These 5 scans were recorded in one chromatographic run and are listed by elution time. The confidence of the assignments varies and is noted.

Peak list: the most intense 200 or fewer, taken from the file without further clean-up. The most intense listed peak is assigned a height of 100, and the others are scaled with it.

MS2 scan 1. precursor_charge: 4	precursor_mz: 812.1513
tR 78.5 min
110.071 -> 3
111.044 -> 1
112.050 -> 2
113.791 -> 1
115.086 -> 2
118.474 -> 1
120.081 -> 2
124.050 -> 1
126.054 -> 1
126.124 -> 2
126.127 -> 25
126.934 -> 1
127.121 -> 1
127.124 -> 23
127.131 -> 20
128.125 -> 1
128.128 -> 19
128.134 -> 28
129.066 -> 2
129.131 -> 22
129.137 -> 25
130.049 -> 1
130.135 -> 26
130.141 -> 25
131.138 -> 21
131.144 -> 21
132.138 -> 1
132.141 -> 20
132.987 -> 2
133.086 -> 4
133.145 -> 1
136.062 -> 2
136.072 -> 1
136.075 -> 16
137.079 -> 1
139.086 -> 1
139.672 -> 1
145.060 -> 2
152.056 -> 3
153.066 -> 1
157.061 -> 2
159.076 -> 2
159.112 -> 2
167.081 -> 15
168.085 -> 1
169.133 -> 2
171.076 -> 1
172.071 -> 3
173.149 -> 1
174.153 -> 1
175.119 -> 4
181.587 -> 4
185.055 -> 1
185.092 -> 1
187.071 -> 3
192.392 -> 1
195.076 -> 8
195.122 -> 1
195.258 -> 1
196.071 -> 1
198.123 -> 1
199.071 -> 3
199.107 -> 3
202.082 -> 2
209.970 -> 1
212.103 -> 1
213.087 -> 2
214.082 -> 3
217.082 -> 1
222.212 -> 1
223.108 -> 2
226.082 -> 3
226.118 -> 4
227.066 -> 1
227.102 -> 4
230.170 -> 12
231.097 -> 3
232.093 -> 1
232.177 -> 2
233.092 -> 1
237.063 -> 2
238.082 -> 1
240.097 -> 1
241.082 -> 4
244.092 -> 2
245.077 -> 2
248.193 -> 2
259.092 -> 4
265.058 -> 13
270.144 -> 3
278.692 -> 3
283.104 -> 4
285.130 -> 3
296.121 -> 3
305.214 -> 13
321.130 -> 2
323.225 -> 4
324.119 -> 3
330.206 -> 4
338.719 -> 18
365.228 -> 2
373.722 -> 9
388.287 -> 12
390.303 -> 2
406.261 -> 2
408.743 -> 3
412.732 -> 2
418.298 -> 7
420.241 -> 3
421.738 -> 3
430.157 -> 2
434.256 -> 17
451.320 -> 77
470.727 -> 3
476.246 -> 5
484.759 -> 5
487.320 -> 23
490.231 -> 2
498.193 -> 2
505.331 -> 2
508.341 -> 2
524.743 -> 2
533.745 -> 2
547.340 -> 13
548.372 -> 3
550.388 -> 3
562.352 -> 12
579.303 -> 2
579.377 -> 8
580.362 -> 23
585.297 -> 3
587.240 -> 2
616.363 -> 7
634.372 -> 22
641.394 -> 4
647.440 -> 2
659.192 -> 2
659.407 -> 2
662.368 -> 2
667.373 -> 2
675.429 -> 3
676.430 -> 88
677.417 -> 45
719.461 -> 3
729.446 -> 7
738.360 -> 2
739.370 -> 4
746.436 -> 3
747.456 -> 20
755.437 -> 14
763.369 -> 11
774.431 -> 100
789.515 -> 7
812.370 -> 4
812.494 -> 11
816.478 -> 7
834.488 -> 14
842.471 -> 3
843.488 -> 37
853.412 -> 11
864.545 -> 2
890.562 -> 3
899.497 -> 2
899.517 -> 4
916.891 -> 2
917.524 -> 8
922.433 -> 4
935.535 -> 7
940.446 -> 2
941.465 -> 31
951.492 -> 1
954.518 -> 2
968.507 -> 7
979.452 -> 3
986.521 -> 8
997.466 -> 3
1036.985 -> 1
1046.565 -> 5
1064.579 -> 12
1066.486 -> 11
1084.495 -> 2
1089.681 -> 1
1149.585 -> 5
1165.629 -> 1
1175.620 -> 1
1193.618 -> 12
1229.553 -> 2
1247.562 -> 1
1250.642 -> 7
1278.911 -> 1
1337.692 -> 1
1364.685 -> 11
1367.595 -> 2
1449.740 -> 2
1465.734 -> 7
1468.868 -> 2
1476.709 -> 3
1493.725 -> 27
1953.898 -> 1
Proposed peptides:
#1 (+304.21)-LS(+79.97)PGNSGSYSSGGSSASASGSSVTIPQK(+304.21) (0.90)
Monoisotopic mass: 3244.5746 Da | Mass error: +0.5 ppm | Intensity explained: 46% | Protein's organism: Mus musculus
Annotation: {"126.12": "tag reporter", "126.13": "tag reporter", "127.12": "tag reporter", "127.12": "tag reporter", "127.13": "tag reporter", "128.13": "tag reporter", "128.13": "tag reporter", "128.13": "tag reporter", "129.13": "tag reporter", "129.14": "tag reporter", "130.14": "tag reporter", "130.14": "tag reporter", "131.14": "tag reporter", "131.14": "tag reporter", "132.14": "tag reporter", "132.14": "tag reporter", "133.15": "tag reporter", "136.08": "Imm-Y", "137.08": "Imm-Y 13C", "202.08": "int. SGG", "214.08": "int. SGS-H2O", "232.09": "int. SGS", "305.21": "tag ion", "330.21": "y_3-NH3++", "338.72": "y_3++", "390.30": "a_1+", "418.30": "b_1+", "451.32": "y_1+", "487.32": "b_2-H3PO4+", "562.35": "y_2-NH3+", "579.38": "y_2+", "585.30": "b_2+", "641.39": "b_4-H3PO4+", "659.41": "y_3-NH3+", "676.43": "y_3+", "739.37": "b_4+", "755.44": "b_5-H3PO4+", "789.52": "y_4+", "842.47": "b_6-H3PO4+", "853.41": "b_5+", "890.56": "y_5+", "899.50": "b_7-H3PO4+", "922.43": "b_6-H2O+", "940.45": "b_6+", "979.45": "b_7-H2O+", "986.52": "b_8-H3PO4+", "997.47": "b_7+", "1066.49": "b_8-H2O+", "1084.50": "b_8+", "1149.59": "b_9-H3PO4+", "1229.55": "b_9-H2O+", "1247.56": "b_9+"}

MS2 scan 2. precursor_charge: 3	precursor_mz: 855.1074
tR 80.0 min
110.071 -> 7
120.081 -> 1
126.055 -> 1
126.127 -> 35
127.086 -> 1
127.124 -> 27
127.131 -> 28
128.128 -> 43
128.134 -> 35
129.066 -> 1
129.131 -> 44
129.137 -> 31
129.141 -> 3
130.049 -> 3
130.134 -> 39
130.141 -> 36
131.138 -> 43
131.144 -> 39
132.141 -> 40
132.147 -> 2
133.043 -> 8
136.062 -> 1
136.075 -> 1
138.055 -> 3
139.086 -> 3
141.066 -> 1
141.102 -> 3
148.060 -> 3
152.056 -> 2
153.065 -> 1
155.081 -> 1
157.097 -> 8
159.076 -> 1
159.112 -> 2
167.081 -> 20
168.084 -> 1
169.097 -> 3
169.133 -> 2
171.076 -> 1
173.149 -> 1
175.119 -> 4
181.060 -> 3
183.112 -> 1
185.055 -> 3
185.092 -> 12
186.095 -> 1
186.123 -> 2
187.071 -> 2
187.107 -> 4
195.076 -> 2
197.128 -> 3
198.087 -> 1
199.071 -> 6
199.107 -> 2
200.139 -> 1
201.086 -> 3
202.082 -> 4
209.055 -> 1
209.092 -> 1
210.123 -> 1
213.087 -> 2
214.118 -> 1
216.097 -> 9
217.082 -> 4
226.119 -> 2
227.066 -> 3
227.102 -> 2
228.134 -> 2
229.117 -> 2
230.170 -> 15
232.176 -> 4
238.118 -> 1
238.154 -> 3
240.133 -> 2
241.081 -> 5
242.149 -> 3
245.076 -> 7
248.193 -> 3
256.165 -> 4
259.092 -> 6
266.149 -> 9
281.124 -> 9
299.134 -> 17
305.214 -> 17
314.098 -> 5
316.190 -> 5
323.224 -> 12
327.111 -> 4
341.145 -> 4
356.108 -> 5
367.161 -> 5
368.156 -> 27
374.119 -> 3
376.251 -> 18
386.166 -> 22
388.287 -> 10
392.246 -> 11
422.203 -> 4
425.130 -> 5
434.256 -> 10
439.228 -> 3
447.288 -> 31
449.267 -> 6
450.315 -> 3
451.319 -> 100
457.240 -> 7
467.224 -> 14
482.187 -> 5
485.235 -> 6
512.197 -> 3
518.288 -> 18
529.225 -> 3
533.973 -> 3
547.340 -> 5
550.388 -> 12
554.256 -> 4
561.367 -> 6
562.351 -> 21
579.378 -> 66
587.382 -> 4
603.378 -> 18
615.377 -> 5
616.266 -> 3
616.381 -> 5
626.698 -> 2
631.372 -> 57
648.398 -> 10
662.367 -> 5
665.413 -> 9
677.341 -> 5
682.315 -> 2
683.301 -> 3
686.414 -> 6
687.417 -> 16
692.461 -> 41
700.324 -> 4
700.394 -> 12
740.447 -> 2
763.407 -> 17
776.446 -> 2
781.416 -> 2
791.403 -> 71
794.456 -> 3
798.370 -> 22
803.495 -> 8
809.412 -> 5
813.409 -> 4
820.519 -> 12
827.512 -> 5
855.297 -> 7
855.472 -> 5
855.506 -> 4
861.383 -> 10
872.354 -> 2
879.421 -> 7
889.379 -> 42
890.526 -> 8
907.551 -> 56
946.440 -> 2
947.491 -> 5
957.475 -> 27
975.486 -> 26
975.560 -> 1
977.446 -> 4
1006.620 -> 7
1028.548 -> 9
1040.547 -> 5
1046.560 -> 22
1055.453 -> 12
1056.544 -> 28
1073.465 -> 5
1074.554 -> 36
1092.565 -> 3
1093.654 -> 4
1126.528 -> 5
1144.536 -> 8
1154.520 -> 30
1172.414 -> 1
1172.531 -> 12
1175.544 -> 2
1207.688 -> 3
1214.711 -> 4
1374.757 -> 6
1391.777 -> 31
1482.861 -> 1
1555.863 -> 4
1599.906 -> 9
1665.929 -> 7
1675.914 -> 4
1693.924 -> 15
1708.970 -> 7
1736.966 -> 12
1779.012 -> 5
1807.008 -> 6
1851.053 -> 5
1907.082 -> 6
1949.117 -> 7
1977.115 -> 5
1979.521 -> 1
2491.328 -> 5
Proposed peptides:
#1 (+304.21)-SGS(+79.97)LC(+57.02)PSVPSNSVSQLQK(+304.21) (0.99)
Monoisotopic mass: 2562.3010 Da | Mass error: -0.2 ppm | Intensity explained: 63% | Protein's organism: Mus musculus
Annotation: {"126.13": "tag reporter", "127.12": "tag reporter", "127.13": "tag reporter", "128.13": "tag reporter", "128.13": "tag reporter", "129.13": "tag reporter", "129.14": "tag reporter", "129.14": "tag reporter", "130.13": "tag reporter", "130.14": "tag reporter", "131.14": "tag reporter", "131.14": "tag reporter", "132.14": "tag reporter", "132.15": "tag reporter", "133.04": "Imm-C(cam)", "157.10": "int. PS-CO", "159.11": "int. SV-CO", "167.08": "int. PS-H2O", "168.08": "int. PS-H2O 13C", "169.10": "int. SV-H2O", "169.13": "int. VP-CO", "185.09": "int. PS", "186.10": "int. PS 13C", "187.11": "int. SV", "197.13": "int. VP", "198.09": "int. SQ-H2O", "202.08": "int. SN", "216.10": "int. SQ", "242.15": "int. QL", "281.12": "int. PSN-H2O", "299.13": "int. PSN", "305.21": "tag ion", "386.17": "int. PSNS", "392.25": "b_1+", "449.27": "b_2+", "451.32": "y_1+", "457.24": "int. SQLQ", "485.24": "int. PSNSV", "518.29": "b_3-H3PO4+", "561.37": "y_2-H2O+", "562.35": "y_2-NH3+", "579.38": "y_2+", "616.27": "b_3+", "631.37": "b_4-H3PO4+", "692.46": "y_3+", "791.40": "b_5-H3PO4+", "803.50": "y_4-NH3+", "820.52": "y_4+", "861.38": "a_5+", "889.38": "b_5+", "890.53": "y_5-NH3+", "907.55": "y_5+", "975.49": "b_7-H3PO4+", "1006.62": "y_6+", "1055.45": "b_7-H2O+", "1073.47": "b_7+", "1074.55": "b_8-H3PO4+", "1093.65": "y_7+", "1144.54": "a_8+", "1154.52": "b_8-H2O+", "1172.53": "b_8+", "1207.69": "y_8+", "1374.76": "y_10-NH3+", "1391.78": "y_10+"}

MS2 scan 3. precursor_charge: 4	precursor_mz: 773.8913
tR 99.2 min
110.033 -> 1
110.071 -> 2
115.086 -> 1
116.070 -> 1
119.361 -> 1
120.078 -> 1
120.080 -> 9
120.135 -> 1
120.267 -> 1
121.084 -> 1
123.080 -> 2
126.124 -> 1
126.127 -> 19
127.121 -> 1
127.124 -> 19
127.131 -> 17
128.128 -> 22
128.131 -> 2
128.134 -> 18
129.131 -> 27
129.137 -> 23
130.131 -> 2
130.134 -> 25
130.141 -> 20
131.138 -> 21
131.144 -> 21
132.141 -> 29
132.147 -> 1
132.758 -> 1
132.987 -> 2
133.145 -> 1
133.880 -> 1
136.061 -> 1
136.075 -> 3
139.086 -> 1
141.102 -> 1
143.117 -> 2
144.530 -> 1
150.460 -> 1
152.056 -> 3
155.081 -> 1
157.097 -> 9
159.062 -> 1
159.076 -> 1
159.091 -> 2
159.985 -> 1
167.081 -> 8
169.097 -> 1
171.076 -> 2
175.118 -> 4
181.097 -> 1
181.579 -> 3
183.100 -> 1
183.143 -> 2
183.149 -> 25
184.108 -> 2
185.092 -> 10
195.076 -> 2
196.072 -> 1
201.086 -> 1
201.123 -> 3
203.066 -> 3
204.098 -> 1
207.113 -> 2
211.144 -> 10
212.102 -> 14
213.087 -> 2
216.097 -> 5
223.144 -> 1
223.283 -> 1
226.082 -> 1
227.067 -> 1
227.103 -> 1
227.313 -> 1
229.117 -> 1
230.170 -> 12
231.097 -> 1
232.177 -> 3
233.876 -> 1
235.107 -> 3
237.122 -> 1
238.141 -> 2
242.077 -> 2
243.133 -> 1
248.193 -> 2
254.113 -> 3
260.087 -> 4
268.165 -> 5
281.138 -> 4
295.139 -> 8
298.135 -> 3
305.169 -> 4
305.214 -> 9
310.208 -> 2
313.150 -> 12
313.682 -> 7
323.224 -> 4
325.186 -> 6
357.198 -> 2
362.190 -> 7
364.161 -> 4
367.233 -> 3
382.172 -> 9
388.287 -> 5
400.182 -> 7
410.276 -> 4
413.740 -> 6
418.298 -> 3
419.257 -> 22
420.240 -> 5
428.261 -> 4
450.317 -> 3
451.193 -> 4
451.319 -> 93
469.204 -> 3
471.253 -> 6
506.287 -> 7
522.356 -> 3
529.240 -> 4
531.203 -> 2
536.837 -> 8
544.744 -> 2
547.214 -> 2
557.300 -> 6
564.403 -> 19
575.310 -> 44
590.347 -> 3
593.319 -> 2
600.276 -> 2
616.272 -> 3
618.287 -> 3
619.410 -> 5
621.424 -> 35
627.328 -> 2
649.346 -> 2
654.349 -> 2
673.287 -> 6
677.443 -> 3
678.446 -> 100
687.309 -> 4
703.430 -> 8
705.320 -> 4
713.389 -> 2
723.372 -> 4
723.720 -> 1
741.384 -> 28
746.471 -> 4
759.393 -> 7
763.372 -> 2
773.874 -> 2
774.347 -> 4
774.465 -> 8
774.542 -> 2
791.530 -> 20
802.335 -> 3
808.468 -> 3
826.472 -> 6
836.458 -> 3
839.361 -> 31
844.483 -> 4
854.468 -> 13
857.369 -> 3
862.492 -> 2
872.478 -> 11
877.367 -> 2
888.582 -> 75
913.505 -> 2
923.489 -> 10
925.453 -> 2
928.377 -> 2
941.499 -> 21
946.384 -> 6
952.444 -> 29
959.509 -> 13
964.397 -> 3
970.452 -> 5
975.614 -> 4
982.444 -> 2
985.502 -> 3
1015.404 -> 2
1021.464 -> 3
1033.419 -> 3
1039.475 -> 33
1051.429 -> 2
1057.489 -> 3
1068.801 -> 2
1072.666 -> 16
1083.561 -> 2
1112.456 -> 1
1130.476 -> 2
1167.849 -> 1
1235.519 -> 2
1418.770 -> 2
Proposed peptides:
#1 (+304.21)-NSS(+79.97)PSISPNTSFASDGSPSPLGGIK(+304.21) (0.98)
Monoisotopic mass: 3091.5360 Da | Mass error: +0.0 ppm | Intensity explained: 72% | Protein's organism: Mus musculus
Annotation: {"120.08": "Imm-F", "121.08": "Imm-F 13C", "126.12": "tag reporter", "126.13": "tag reporter", "127.12": "tag reporter", "127.12": "tag reporter", "127.13": "tag reporter", "128.13": "tag reporter", "128.13": "tag reporter", "128.13": "tag reporter", "129.13": "tag reporter", "129.14": "tag reporter", "130.13": "tag reporter", "130.13": "tag reporter", "130.14": "tag reporter", "131.14": "tag reporter", "131.14": "tag reporter", "132.14": "tag reporter", "132.15": "tag reporter", "133.15": "tag reporter", "157.10": "int. PS-CO", "159.08": "int. AS", "167.08": "int. PS-H2O", "183.15": "int. PL-CO", "184.11": "int. PN-CO", "185.09": "int. PS", "201.12": "int. SI", "203.07": "int. SD", "207.11": "int. SF-CO", "211.14": "int. PL", "212.10": "int. PN", "216.10": "int. NT", "235.11": "int. SF", "242.08": "int. SDG-H2O", "260.09": "int. SDG", "268.17": "int. PLG", "295.14": "int. PNT-H2O", "305.21": "tag ion", "313.15": "int. PNT", "325.19": "int. PLGG", "400.18": "int. SPNT", "419.26": "b_1+", "451.32": "y_1+", "506.29": "b_2+", "536.84": "y_8++", "564.40": "y_2+", "575.31": "b_3-H3PO4+", "618.29": "int. PNTSFA", "621.42": "y_3+", "673.29": "b_3+", "678.45": "y_4+", "759.39": "b_5-H3PO4+", "791.53": "y_5+", "839.36": "b_5-H2O+", "857.37": "b_5+", "872.48": "b_6-H3PO4+", "888.58": "y_6+", "952.44": "b_6-H2O+", "959.51": "b_7-H3PO4+", "970.45": "b_6+", "975.61": "y_7+", "1039.48": "b_7-H2O+", "1057.49": "b_7+", "1072.67": "y_8+", "1418.77": "y_12+"}

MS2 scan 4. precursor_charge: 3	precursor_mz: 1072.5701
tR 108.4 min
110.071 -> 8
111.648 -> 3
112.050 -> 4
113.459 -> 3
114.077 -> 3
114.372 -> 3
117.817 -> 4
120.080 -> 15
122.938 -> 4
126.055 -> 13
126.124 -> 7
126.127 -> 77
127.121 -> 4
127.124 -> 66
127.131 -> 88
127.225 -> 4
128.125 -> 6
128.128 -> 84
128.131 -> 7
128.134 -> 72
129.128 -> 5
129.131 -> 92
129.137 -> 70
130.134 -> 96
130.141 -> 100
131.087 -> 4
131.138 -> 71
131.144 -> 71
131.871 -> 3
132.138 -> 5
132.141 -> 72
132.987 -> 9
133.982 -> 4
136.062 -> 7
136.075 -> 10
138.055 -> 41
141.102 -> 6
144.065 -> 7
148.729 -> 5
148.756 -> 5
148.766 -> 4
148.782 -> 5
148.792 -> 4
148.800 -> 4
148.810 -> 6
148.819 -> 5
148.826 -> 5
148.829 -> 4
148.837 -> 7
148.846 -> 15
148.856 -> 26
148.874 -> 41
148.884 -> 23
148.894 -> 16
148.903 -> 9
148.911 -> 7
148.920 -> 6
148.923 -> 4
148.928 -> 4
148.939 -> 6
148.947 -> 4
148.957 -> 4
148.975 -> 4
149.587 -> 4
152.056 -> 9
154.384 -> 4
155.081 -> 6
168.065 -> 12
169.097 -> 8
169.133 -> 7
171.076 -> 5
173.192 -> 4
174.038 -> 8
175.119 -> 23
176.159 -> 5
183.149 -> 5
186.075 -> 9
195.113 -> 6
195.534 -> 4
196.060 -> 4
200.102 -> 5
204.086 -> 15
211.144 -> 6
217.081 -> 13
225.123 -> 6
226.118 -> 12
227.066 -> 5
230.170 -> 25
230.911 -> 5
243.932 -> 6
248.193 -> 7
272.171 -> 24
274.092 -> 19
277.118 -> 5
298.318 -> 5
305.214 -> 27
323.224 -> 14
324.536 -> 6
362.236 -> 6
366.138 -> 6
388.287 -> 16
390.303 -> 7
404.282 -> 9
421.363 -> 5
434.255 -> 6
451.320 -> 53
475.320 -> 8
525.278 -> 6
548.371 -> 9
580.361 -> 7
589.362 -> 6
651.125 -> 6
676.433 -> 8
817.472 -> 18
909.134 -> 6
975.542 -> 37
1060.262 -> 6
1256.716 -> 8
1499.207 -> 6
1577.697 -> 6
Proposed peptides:
#1 (+304.21)-GLNLDGTPALSTLGGFSPASK(+304.21)PSS(+79.97)PR (0.65)
#2 (+304.21)-GLNLDGTPALSTLGGFSPASK(+304.21)PS(+79.97)SPR (0.10)
#3 (+304.21)-GLNLDGTPALSTLGGFS(+79.97)PASK(+304.21)PSSPR (0.10)
The doubt is over which residue is modified.
Protein's organism: Mus musculus
Annotation, taking the likeliest candidate: {"120.08": "Imm-F", "126.12": "tag reporter", "126.13": "tag reporter", "127.12": "tag reporter", "127.12": "tag reporter", "127.13": "tag reporter", "128.13": "tag reporter", "128.13": "tag reporter", "128.13": "tag reporter", "128.13": "tag reporter", "129.13": "tag reporter", "129.13": "tag reporter", "129.14": "tag reporter", "130.13": "tag reporter", "130.14": "tag reporter", "131.14": "tag reporter", "131.14": "tag reporter", "132.14": "tag reporter", "132.14": "tag reporter", "175.12": "y_1+", "272.17": "y_2+", "305.21": "tag ion", "362.24": "b_1+", "475.32": "b_2+", "525.28": "y_5-H3PO4+", "589.36": "b_3+", "817.47": "b_5+", "975.54": "b_7+", "1256.72": "b_10+"}

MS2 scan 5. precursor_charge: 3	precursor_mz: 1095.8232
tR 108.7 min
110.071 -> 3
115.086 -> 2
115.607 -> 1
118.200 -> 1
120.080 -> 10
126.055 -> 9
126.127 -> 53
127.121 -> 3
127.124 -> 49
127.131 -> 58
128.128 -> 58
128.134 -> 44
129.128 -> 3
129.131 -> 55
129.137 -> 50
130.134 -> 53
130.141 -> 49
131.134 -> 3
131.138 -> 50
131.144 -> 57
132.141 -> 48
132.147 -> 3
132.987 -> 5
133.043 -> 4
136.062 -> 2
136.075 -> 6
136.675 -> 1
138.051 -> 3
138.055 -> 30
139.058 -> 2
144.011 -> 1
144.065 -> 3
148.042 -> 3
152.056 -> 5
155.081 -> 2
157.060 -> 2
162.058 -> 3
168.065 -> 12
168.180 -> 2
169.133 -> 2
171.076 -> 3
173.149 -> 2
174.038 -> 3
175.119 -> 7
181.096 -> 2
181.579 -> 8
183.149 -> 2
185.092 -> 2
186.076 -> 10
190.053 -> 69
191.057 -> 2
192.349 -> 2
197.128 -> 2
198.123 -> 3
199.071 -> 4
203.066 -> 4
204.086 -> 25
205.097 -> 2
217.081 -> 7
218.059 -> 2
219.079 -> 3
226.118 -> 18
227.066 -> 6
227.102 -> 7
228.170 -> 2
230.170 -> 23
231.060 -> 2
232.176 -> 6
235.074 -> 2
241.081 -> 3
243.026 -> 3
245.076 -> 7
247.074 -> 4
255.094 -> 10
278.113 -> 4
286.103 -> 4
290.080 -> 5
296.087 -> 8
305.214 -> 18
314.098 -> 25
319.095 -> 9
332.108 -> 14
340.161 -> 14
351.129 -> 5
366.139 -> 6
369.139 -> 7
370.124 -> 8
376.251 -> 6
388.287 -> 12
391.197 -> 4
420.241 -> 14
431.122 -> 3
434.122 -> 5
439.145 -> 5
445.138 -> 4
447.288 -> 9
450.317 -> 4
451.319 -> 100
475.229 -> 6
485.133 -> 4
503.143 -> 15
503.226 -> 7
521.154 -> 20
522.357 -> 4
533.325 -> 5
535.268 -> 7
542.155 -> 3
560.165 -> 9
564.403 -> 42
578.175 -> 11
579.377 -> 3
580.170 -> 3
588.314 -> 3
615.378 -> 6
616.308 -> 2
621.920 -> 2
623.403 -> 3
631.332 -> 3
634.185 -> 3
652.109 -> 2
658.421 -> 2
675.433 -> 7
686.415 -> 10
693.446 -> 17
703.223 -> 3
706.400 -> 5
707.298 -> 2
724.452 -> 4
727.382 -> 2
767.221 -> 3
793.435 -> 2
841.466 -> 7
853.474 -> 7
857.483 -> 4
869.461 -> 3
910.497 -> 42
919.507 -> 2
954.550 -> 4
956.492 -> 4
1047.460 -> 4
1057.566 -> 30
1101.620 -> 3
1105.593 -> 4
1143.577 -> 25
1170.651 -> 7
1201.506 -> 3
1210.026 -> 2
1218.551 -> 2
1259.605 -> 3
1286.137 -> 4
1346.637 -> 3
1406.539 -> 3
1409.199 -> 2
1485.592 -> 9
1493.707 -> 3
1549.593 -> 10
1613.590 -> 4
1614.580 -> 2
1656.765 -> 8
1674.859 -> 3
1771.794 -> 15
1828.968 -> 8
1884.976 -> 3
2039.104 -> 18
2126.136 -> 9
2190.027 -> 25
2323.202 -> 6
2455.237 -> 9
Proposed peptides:
#1 (+42.01)-M(+15.99)EDSMDM(+15.99)DMSPLRPQNYLFGC(+57.02)ELK(+304.21) (0.60)
#2 (+42.01)-M(+15.99)EDSMDMDM(+15.99)SPLRPQNYLFGC(+57.02)ELK(+304.21) (0.35)
The doubt is over which residue is modified.
Protein's organism: Mus musculus
Annotation, taking the likeliest candidate: {"120.08": "Imm-F", "126.13": "tag reporter", "127.12": "tag reporter", "127.12": "tag reporter", "127.13": "tag reporter", "128.13": "tag reporter", "128.13": "tag reporter", "129.13": "tag reporter", "129.13": "tag reporter", "129.14": "tag reporter", "130.13": "tag reporter", "130.14": "tag reporter", "131.13": "tag reporter", "131.14": "tag reporter", "131.14": "tag reporter", "132.14": "tag reporter", "132.15": "tag reporter", "133.04": "Imm-C(cam)", "136.08": "Imm-Y", "162.06": "a_1+", "185.09": "int. SP", "190.05": "b_1+", "191.06": "b_1+ 13C", "198.12": "int. PQ-CO", "203.07": "int. DS", "205.10": "int. FG", "217.08": "int. ED-CO", "218.06": "int. GC(+57.02)", "219.08": "int. SM", "226.12": "int. PQ", "227.07": "int. ED-H2O", "245.08": "int. ED", "247.07": "int. MD", "278.11": "int. NY", "290.08": "int. C(+57.02)E", "305.21": "tag ion", "314.10": "int. EDS-H2O", "319.10": "b_2+", "332.11": "int. EDS", "340.16": "int. PQN", "370.12": "b_3-CH4SO+", "391.20": "int. NYL", "434.12": "b_3+", "451.32": "y_1+", "503.14": "b_4-H2O+", "503.23": "int. PQNY", "521.15": "b_4+", "564.40": "y_2+", "616.31": "int. PQNYL", "634.19": "b_5-H2O+", "675.43": "y_3-H2O+", "693.45": "y_3+", "703.22": "b_6-CH4SO+", "706.40": "int. PLRPQN", "767.22": "b_6+", "853.47": "y_4+", "910.50": "y_5+", "1057.57": "y_6+", "1170.65": "y_7+", "1549.59": "b_13-CH4SO+", "1613.59": "b_13+", "1828.97": "y_12+", "2039.10": "y_14+", "2126.14": "y_15+", "2455.24": "y_18-CH4SO+"}

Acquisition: The biological source of the sample is Mus musculus. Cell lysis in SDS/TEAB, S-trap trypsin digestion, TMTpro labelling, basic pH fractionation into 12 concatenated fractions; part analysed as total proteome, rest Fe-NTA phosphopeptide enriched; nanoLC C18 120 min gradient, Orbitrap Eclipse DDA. Sample details: material: chondrocytes; extract: phosphopeptide enriched (Fe-NTA); fraction: 12. Proteins were cut into peptides with trypsin.